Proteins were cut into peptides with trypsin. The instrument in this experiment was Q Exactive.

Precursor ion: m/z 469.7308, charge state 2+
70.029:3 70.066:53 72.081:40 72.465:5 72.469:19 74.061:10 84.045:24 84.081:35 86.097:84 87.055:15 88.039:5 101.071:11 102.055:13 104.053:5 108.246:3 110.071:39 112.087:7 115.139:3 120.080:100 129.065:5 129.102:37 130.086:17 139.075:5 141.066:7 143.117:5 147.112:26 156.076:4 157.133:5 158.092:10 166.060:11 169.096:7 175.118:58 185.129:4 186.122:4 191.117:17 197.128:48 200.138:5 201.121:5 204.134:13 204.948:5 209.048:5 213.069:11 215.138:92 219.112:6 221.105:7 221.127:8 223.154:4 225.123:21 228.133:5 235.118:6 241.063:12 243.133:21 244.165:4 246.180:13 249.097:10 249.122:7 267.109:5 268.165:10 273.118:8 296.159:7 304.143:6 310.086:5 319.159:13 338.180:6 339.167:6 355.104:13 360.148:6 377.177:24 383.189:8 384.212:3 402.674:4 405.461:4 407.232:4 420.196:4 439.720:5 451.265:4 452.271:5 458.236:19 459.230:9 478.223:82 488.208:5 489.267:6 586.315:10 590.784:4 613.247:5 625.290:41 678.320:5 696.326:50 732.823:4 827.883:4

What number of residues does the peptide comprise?
Number of residues: 8.

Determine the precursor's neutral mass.
A neutral mass of 937.447 Da follows from (m/z − 1.00728) × 2.

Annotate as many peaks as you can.
imm T (74.061), imm E-H2O (84.045), imm L/I (86.097), imm D (88.039), a1 (102.055), imm R-NH3 (112.087), imm F (120.080), int LA-CO (157.133), y1-NH3 (158.092), y1 (175.118), int LA (185.129), int AF-CO (191.117), a2 (215.138), int AF (219.112), int FT-CO (221.127), b2-H2O (225.123), b2 (243.133), int FT (249.122), y2-NH3 (273.118), b3-H2O (296.159), y5-H2O++ (304.143), y3-NH3 (360.148), y3 (377.177), y4 (478.223), y5 (625.290), y6-H2O (678.320), y6 (696.326)

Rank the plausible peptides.
ELAFTSDR
Chance of being right: 0.99